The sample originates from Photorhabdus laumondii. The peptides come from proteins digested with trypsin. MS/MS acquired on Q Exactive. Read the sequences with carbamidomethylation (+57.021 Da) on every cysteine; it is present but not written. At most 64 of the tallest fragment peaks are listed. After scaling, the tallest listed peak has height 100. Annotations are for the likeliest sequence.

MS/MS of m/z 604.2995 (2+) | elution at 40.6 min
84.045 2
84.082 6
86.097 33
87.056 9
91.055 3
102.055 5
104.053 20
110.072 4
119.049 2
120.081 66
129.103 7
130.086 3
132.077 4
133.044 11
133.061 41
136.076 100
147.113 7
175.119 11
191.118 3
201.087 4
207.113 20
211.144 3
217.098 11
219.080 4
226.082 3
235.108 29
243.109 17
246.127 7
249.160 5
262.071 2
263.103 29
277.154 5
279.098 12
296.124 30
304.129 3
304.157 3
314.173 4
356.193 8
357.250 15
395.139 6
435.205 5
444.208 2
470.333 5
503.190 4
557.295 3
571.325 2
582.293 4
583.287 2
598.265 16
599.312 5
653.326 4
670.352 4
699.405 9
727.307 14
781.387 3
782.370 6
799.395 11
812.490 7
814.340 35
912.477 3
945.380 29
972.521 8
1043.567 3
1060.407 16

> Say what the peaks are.
133.061: y1 +N | 296.124: y2 +Y | 243.109: b2 +NQ | 356.193: b3 +L | 599.312: b6 +SGV | 670.352: b7 +A | 799.395: b8 +E | 912.477: b9 +I | 279.098: y2-NH3 | 226.082: b2-NH3 | 582.293: b6-NH3 | 653.326: b7-NH3 | 781.387: b8-H2O | 782.370: b8-NH3 | 87.056: a1 | 571.325: a6 | 314.173: internal-AEI | 84.045: immonium E-H2O | 86.097: immonium L/I | 102.055: immonium E | 136.076: immonium Y | 583.287: b6-NH3 isotope

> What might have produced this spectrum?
{"NQLSGVAEIYN": 0.99}
Apparently also in the isolation window: YACINDLPIK (2+), giving 147.113: y1 | 235.108: b2 | 357.250: y3 | 395.139: b3 | 470.333: y4 | 699.405: y6 | 812.490: y7 | 972.521: y8 | 1043.567: y9